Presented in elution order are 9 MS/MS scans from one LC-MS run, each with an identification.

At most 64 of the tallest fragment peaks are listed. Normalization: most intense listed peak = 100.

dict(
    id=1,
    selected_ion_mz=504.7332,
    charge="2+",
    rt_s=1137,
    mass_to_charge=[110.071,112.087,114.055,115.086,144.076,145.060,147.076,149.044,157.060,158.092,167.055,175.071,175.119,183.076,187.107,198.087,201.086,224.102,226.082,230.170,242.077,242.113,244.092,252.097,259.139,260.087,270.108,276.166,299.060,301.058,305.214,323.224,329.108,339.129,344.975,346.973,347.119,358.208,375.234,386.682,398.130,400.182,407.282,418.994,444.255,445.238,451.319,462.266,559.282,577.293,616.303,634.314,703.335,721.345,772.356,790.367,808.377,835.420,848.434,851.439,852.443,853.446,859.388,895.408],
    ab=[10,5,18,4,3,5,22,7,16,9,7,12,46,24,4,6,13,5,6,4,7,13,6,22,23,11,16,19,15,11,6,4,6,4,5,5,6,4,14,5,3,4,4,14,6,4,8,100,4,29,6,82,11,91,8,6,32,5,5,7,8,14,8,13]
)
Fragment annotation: 175.119 is y1+ | 276.166 is y2+ | 375.234 is y3+ | 462.266 is y4+ | 577.293 is y5+ | 634.314 is y6+ | 721.345 is y7+ | 808.377 is y8+ | 895.408 is y9+ | 114.055 is b1+ | 201.086 is b2+ | 158.092 is y1-NH3+ | 259.139 is y2-NH3+ | 358.208 is y3-NH3+ | 444.255 is y4-H2O+ | 445.238 is y4-NH3+ | 559.282 is y5-H2O+ | 616.303 is y6-H2O+ | 703.335 is y7-H2O+ | 790.367 is y8-H2O+ | 183.076 is b2-H2O+ | 270.108 is b3-H2O+ | 145.060 is internal SG | 147.076 is internal SS-CO | 157.060 is internal SS-H2O | 175.071 is internal SS | 187.107 is internal SV | 242.077 is internal SGD-H2O | 260.087 is internal SGD | 347.119 is internal SSGD | 112.087 is Imm-R-NH3
Top hit: (+42.01)-ASSSGDSVTR, probability 99%
Mass error: -0.1 ppm
Bonds covered: 9 of 9
Taxon: Mus musculus

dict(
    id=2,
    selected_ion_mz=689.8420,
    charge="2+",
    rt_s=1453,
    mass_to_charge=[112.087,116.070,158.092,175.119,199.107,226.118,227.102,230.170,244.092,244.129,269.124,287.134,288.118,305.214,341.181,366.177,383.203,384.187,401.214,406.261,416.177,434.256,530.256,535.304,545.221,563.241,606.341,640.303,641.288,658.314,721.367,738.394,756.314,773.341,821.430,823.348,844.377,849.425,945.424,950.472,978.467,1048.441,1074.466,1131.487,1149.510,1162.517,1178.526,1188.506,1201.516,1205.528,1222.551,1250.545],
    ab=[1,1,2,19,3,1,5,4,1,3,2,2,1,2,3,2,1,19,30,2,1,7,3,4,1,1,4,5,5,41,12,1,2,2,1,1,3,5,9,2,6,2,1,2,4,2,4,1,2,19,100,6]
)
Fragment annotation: 175.119 is y1+ | 401.214 is y3+ | 530.256 is y4+ | 658.314 is y5+ | 773.341 is y6+ | 844.377 is y7+ | 945.424 is y8+ | 434.256 is b1+ | 535.304 is b2+ | 606.341 is b3+ | 721.367 is b4+ | 849.425 is b5+ | 978.467 is b6+ | 158.092 is y1-NH3+ | 287.134 is y2-NH3+ | 383.203 is y3-H2O+ | 384.187 is y3-NH3+ | 640.303 is y5-H2O+ | 641.288 is y5-NH3+ | 756.314 is y6-NH3+ | 406.261 is a1+ | 821.430 is a5+ | 950.472 is a6+ | 199.107 is internal EP-CO | 227.102 is internal EP | 244.092 is internal DQ | 288.118 is internal TAD | 416.177 is internal TADQ | 112.087 is Imm-R-NH3 | 305.214 is whole tag
Top hit: (+304.21)-ETADQEPER, probability 99%
Mass error: -0.2 ppm
Bonds covered: 7 of 8
Taxon: Mus musculus

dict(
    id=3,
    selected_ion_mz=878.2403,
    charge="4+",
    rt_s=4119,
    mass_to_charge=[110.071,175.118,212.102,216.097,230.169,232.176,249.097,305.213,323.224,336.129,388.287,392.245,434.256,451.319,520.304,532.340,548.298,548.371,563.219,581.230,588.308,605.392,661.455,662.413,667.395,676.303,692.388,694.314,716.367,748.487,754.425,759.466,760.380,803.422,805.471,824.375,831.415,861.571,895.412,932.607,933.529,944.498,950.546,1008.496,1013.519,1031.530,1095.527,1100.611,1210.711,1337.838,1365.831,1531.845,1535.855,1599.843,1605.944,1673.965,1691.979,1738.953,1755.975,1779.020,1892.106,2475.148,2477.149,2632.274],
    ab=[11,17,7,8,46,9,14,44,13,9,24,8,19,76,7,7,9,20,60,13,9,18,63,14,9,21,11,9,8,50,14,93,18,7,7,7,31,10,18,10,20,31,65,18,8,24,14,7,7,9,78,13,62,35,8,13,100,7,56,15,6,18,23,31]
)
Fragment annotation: 451.319 is y1+ | 548.371 is y2+ | 605.392 is y3+ | 662.413 is y4+ | 759.466 is y5+ | 392.245 is b1+ | 692.388 is b4+ | 805.471 is b5+ | 933.529 is b6+ | 1365.831 is b7+ | 1691.979 is b10+ | 1779.020 is b11+ | 1892.106 is b12+ | 1673.965 is b10-H2O+ | 1337.838 is a7+ | 212.102 is internal PGG | 305.213 is whole tag
Top hit: (+304.21)-SVSNLQK(+304.21)PTQSISQENTNSVPGGPK(+304.21), probability 99%
Mass error: +0.4 ppm
Bonds covered: 13 of 24
Taxon: Mus musculus

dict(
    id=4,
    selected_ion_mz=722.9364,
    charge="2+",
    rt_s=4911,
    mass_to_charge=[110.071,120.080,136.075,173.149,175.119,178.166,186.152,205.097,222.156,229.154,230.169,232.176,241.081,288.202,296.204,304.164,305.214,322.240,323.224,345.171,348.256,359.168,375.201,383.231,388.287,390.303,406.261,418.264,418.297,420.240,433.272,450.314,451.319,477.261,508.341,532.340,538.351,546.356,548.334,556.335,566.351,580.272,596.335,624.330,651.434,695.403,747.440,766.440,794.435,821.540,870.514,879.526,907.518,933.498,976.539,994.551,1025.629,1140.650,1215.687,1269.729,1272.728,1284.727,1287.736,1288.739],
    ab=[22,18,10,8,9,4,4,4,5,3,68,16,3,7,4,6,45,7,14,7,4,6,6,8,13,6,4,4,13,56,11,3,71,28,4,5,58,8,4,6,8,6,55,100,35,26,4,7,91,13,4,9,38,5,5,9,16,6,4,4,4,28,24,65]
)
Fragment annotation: 451.319 is y1+ | 538.351 is y2+ | 651.434 is y3+ | 821.540 is y5+ | 1025.629 is y7+ | 420.240 is b1+ | 477.261 is b2+ | 624.330 is b3+ | 794.435 is b5+ | 907.518 is b6+ | 994.551 is b7+ | 976.539 is b7-H2O+ | 596.335 is a3+ | 766.440 is a5+ | 879.526 is a6+ | 205.097 is internal GF | 304.164 is internal GFV | 375.201 is internal GFVA | 120.080 is Imm-F | 305.214 is whole tag
Top hit: (+304.21)-DGFVALSK(+304.21), probability 99%
Mass error: -0.0 ppm
Bonds covered: 6 of 7
Taxon: Mus musculus

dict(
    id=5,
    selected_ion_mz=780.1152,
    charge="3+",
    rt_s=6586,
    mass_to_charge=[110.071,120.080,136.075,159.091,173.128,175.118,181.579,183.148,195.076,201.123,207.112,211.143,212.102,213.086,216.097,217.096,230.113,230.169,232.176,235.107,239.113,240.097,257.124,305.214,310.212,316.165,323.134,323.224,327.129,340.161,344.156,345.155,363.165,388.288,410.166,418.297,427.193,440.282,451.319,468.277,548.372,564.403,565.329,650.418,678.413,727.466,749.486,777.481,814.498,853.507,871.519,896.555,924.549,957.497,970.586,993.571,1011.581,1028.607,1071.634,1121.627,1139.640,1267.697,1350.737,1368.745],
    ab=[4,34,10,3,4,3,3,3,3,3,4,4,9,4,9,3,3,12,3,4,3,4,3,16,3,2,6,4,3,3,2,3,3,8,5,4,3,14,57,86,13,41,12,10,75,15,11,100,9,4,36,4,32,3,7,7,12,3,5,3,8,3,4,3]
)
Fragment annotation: 451.319 is y1+ | 564.403 is y2+ | 727.466 is y3+ | 814.498 is y4+ | 871.519 is y5+ | 970.586 is y6+ | 1071.634 is y7+ | 468.277 is b1+ | 565.329 is b2+ | 678.413 is b3+ | 777.481 is b4+ | 924.549 is b5+ | 1011.581 is b6+ | 1139.640 is b7+ | 1267.697 is b8+ | 1368.745 is b9+ | 853.507 is y5-H2O+ | 993.571 is b6-H2O+ | 1121.627 is b7-H2O+ | 1350.737 is b9-H2O+ | 440.282 is a1+ | 650.418 is a3+ | 749.486 is a4+ | 896.555 is a5+ | 173.128 is internal TV-CO | 183.148 is internal PL-CO | 201.123 is internal TV | 207.112 is internal FS-CO | 211.143 is internal PL | 212.102 is internal QT-H2O | 216.097 is internal SQ | 217.096 is internal FS-H2O | 230.113 is internal QT | 235.107 is internal FS | 257.124 is internal QQ | 310.212 is internal PLV | 344.156 is internal SQQ | 345.155 is internal FSQ-H2O | 363.165 is internal FSQ | 120.080 is Imm-F | 136.075 is Imm-Y | 305.214 is whole tag
Top hit: (+304.21)-YPLVFSQQTVGSYLK(+304.21), probability 99%
Mass error: +0.3 ppm
Bonds covered: 14 of 14
Taxon: Mus musculus

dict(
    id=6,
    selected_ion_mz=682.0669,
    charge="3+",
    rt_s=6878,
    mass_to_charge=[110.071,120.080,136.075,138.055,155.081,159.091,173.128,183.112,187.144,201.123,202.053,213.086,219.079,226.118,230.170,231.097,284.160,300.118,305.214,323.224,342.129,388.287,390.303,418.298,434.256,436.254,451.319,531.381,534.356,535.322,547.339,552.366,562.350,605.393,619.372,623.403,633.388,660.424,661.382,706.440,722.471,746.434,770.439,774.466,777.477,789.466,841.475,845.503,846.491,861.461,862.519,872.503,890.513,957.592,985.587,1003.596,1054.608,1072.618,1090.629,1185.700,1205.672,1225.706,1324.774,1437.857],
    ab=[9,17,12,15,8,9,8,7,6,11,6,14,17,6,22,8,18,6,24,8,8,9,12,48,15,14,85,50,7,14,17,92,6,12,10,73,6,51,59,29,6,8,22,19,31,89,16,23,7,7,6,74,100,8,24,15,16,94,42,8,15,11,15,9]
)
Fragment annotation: 451.319 is y1+ | 552.366 is y2+ | 623.403 is y3+ | 770.439 is y4+ | 841.475 is y5+ | 418.298 is b1+ | 531.381 is b2+ | 660.424 is b3+ | 789.466 is b4+ | 890.513 is b5+ | 1003.596 is b6+ | 1090.629 is b7+ | 534.356 is y2-H2O+ | 605.393 is y3-H2O+ | 706.440 is y4-CH4SO+ | 777.477 is y5-CH4SO+ | 872.503 is b5-H2O+ | 985.587 is b6-H2O+ | 1072.618 is b7-H2O+ | 1185.700 is b8-H2O+ | 390.303 is a1+ | 862.519 is a5+ | 173.128 is internal IS-CO | 183.112 is internal IS-H2O | 201.123 is internal IS | 213.086 is internal ET-H2O | 219.079 is internal AM(+15.99) | 231.097 is internal ET | 305.214 is whole tag
Top hit: (+304.21)-LIEETISIAM(+15.99)ATK(+304.21), probability 99%
Mass error: +0.3 ppm
Bonds covered: 12 of 12
Taxon: Mus musculus

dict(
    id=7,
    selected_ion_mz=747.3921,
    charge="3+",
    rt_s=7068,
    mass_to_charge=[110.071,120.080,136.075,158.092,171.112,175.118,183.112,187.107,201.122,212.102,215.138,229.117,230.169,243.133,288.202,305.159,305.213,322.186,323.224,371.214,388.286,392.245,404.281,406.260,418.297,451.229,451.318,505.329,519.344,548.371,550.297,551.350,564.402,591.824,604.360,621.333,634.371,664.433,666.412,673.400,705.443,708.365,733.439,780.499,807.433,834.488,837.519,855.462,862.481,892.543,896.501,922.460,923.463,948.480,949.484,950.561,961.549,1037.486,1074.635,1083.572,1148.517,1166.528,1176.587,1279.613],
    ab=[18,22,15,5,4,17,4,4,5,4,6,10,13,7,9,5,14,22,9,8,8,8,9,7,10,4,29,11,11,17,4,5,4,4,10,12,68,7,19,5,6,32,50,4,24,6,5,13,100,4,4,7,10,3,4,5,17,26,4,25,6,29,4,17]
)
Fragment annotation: 175.118 is y1+ | 322.186 is y2+ | 451.229 is y3+ | 550.297 is y4+ | 621.333 is y5+ | 708.365 is y6+ | 807.433 is y7+ | 922.460 is y8+ | 1037.486 is y9+ | 1166.528 is y10+ | 1279.613 is y11+ | 392.245 is b1+ | 505.329 is b2+ | 634.371 is b3+ | 733.439 is b4+ | 862.481 is b5+ | 961.549 is b6+ | 1074.635 is b7+ | 158.092 is y1-NH3+ | 305.159 is y2-NH3+ | 1148.517 is y10-H2O+ | 705.443 is a4+ | 834.488 is a5+ | 171.112 is internal AV | 187.107 is internal VS | 201.122 is internal EV-CO | 215.138 is internal LE-CO | 229.117 is internal EV | 243.133 is internal LE | 120.080 is Imm-F | 305.213 is whole tag
Top hit: (+304.21)-SLEVEVLEDDVSAVEFR, probability 99%
Mass error: +0.0 ppm
Bonds covered: 16 of 16
Taxon: Mus musculus

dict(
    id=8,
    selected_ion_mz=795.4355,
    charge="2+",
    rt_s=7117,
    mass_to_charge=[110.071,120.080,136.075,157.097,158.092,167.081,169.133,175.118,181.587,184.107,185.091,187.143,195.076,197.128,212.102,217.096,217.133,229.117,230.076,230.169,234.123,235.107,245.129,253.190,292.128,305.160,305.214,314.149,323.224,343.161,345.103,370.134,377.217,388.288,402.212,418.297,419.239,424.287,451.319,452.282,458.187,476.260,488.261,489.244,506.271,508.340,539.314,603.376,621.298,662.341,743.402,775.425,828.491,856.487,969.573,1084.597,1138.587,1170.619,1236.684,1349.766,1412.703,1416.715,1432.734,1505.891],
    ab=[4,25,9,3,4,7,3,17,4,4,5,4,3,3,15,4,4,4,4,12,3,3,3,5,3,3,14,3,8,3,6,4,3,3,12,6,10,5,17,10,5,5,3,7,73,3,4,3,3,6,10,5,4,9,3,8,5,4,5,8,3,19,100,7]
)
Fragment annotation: 175.118 is y1+ | 419.239 is y3+ | 506.271 is y4+ | 621.298 is y5+ | 1138.587 is y10+ | 452.282 is b1+ | 539.314 is b2+ | 743.402 is b4+ | 856.487 is b5+ | 969.573 is b6+ | 1084.597 is b7+ | 158.092 is y1-NH3+ | 305.160 is y2-NH3+ | 402.212 is y3-NH3+ | 488.261 is y4-H2O+ | 489.244 is y4-NH3+ | 424.287 is a1+ | 828.491 is a5+ | 292.128 is internal SFG | 120.080 is Imm-F | 305.214 is whole tag
Top hit: (+304.21)-FSFGLLDSPFR, probability 99%
Mass error: -0.6 ppm
Bonds covered: 8 of 10
Taxon: Mus musculus

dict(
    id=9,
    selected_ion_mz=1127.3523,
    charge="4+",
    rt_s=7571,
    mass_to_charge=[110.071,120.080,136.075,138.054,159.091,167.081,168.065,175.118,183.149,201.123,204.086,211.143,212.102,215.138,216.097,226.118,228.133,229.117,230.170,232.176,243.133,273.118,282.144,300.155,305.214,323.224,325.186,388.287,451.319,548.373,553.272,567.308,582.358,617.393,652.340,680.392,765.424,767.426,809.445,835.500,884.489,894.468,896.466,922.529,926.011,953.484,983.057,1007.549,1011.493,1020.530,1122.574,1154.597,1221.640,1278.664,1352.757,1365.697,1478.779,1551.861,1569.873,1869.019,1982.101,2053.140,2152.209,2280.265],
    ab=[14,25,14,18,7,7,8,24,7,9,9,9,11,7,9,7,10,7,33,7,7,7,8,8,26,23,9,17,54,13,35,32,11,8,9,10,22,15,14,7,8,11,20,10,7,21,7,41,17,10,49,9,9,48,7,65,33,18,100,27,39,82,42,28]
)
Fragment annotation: 175.118 is y1+ | 553.272 is y5+ | 652.340 is y6+ | 765.424 is y7+ | 894.468 is y8+ | 1007.549 is y9+ | 1122.574 is y10+ | 1221.640 is y11+ | 1278.664 is y12+ | 1365.697 is y13+ | 1478.779 is y14+ | 567.308 is b2+ | 680.392 is b3+ | 767.426 is b4+ | 896.466 is b5+ | 953.484 is b6+ | 1569.873 is b9+ | 884.489 is b11++ | 1869.019 is b12+ | 1982.101 is b13+ | 2053.140 is b14+ | 2152.209 is b15+ | 2280.265 is b16+ | 1551.861 is b9-H2O+ | 926.011 is b12-H2O++ | 201.123 is internal LS | 215.138 is internal TL | 216.097 is internal NT | 228.133 is internal VQ | 229.117 is internal DL | 243.133 is internal IE | 273.118 is internal GNT | 282.144 is internal PTT-H2O | 300.155 is internal PTT | 617.393 is internal PSK(+304.21) | 120.080 is Imm-F | 136.075 is Imm-Y | 305.214 is whole tag
Top hit: (+304.21)-FDLSEGPSK(+304.21)PTTLAVQFLSEGNTLSGVDIELVGTGYR, probability 99%
Mass error: -0.6 ppm
Bonds covered: 23 of 36
Taxon: Mus musculus

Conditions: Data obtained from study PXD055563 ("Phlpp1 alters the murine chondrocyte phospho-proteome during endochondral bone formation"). The sample was taken from Mus musculus. Recorded for this sample: material: chondrocytes; extract: total protein (unenriched); fraction: 11. Enzyme used for proteolysis: trypsin. Tandem mass spectra were obtained on Orbitrap Fusion Lumos.